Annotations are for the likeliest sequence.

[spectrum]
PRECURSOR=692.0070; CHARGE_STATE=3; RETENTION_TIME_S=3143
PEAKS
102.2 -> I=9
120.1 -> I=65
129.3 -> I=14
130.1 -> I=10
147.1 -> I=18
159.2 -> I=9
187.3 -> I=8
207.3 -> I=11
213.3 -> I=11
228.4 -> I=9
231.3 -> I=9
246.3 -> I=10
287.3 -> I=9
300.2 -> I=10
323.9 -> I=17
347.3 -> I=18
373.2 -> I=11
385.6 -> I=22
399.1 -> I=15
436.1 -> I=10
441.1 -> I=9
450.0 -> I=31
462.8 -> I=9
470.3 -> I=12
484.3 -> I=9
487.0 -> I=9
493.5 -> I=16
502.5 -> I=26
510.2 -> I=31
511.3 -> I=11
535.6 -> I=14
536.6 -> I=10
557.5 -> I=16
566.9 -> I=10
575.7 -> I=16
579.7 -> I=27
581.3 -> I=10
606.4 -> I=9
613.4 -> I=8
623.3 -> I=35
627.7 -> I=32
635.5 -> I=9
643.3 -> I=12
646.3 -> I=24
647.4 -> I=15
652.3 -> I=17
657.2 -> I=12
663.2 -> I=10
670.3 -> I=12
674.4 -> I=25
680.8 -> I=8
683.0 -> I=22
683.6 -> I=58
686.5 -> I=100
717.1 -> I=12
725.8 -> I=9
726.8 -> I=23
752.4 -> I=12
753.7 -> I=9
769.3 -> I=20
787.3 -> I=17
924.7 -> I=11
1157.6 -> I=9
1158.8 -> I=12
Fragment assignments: y1 at 147.1; y2 at 246.3; y3 at 347.3; y4 at 510.2; y5 at 623.3; y6 at 752.4; y8^2+ at 462.8; y10^2+ at 579.7; b3 at 399.1; b4 at 470.3; b5 at 557.5; b7 at 787.3; b9^2+ at 502.5; b10^2+ at 575.7; b13^2+ at 726.8; y5-NH3 at 606.4; b7-H2O at 769.3; b10-H2O^2+ at 566.9; F immonium at 120.1; y4 M+1 at 511.3
ID: RLEASETESFGN[+0.9840]EIYTVK (moderate); alternatively RLEASETESFGNEIYTVK isolated at M+1 (very low)

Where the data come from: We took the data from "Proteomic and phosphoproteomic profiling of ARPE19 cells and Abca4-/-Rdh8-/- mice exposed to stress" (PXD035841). The study covers Homo sapiens and Mus musculus. Conditions of this sample: genotype: Abca4-/-Rdh8-/- double knockout; material: retina. Enzyme: trypsin. Acquisition details: instrument Orbitrap Fusion Lumos, fragmentation HCD. MS2 resolution: low (0.5 m/z tolerance).